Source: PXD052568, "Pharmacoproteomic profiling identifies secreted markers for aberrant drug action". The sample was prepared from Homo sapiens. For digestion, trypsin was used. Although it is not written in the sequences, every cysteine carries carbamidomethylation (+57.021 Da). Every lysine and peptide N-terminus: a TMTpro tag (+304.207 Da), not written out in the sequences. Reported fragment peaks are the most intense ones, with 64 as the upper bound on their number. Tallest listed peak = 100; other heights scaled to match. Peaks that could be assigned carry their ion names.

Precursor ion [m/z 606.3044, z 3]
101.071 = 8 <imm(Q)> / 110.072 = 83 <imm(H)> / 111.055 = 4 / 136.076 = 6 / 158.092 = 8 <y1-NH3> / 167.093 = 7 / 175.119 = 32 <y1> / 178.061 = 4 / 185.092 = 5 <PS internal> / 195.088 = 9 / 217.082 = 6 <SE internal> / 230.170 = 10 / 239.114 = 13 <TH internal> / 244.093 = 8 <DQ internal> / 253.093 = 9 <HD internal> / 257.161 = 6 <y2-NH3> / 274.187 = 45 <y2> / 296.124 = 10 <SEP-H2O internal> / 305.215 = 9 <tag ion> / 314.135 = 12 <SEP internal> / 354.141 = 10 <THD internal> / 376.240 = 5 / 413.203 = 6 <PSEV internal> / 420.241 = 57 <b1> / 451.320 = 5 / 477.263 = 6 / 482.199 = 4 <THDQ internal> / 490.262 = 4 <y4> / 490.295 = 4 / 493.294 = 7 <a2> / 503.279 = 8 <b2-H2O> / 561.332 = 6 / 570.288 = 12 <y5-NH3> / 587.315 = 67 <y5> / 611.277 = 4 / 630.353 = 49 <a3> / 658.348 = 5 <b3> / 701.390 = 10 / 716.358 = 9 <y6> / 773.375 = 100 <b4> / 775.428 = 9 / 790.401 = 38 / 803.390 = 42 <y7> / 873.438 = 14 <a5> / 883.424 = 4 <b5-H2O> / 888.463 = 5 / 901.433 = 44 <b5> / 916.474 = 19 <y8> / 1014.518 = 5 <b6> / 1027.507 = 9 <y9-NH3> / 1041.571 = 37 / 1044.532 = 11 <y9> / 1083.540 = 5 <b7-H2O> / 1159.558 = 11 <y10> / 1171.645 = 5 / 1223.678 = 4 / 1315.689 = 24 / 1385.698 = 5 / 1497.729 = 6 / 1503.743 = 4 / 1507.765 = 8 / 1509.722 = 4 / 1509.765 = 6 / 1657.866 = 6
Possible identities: {"DTHDQLSEPSEVR": "confident, 99%"}
Molecular formula: C69[13C]7H122N20[15N]2O29 | Share of listed intensity explained: 76% | Cleavages seen: 10 of 12 | Source protein: Plectin (PLEC, Q15149) | Order taken from the database: T2-H3, S10-E11